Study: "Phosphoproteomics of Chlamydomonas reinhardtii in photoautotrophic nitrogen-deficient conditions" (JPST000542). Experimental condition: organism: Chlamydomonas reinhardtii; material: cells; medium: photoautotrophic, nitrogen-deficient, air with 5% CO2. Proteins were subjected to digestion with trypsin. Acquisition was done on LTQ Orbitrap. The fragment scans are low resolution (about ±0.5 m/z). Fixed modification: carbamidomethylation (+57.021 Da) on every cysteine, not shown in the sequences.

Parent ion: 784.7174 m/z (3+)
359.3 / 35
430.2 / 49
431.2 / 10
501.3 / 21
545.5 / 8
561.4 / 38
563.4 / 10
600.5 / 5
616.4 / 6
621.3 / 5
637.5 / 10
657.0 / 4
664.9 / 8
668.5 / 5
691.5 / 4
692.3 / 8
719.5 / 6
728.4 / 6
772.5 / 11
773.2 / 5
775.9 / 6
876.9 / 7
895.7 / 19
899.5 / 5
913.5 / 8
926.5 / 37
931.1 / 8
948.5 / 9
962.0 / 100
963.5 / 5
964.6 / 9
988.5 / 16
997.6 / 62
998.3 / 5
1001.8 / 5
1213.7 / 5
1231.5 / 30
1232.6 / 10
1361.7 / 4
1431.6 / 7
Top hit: AGTVYAPGLSY(+79.97)APPAAGGAVAAPSR
Confidence: 60%
Not ruled out: AGTVYAPGLS(+79.97)YAPPAAGGAVAAPSR (30%)
Too few site-determining ions to place the modification firmly.
Measured neutral mass: 2351.130 Da
Peak assignments for the leading candidate: {"359.3": "y3", "430.2": "y4", "431.2": "y4 isotope", "501.3": "y5", "545.5": "b6-H2O", "561.4": "y13 2+", "563.4": "b6", "600.5": "y6", "616.4": "b12 2+", "664.9": "b13 2+", "728.4": "y8", "876.9": "b19 2+", "895.7": "y19 2+", "899.5": "b10-H2O", "926.5": "b20 2+", "931.1": "y20 2+", "962.0": "b21 2+", "988.5": "b22-H2O 2+", "997.6": "b22 2+", "1213.7": "b12-H2O", "1231.5": "b12", "1232.6": "b12 isotope"}